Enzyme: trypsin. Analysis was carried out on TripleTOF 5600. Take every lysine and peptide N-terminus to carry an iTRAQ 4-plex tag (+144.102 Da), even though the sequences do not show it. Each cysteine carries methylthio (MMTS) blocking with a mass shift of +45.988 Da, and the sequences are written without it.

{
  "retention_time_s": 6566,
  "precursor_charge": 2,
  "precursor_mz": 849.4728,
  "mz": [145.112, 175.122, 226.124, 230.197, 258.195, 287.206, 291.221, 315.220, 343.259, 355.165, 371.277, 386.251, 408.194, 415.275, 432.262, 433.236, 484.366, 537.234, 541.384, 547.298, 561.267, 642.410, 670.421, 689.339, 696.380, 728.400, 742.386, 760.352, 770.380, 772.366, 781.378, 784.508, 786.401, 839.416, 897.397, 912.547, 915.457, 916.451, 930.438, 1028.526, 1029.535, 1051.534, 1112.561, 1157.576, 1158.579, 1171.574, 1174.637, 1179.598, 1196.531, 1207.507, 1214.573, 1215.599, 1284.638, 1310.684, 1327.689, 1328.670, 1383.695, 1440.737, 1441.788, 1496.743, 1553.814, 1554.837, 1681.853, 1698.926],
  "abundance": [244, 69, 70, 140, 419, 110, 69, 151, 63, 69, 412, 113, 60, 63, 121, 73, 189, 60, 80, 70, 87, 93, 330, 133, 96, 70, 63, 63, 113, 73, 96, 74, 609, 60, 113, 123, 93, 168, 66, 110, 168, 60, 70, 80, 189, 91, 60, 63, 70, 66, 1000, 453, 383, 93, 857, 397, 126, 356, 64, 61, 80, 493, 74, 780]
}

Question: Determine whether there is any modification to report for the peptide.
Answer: No reportable modification.

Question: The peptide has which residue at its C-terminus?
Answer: Arginine [R].

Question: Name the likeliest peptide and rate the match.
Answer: LILGELEPQEGTVR
Chance of being right: 99%
Also possible: none

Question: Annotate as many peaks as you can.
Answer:
mz,ion
230.197,a1
258.195,b1
371.277,b2
432.262,y4
484.366,b3
541.384,b4
670.421,b5
786.401,y7
912.547,b7
915.457,y8
1028.526,y9
1157.576,y10
1310.684,y12-NH3
1327.689,y12

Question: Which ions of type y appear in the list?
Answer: y4, y7, y8, y9, y10 and y12.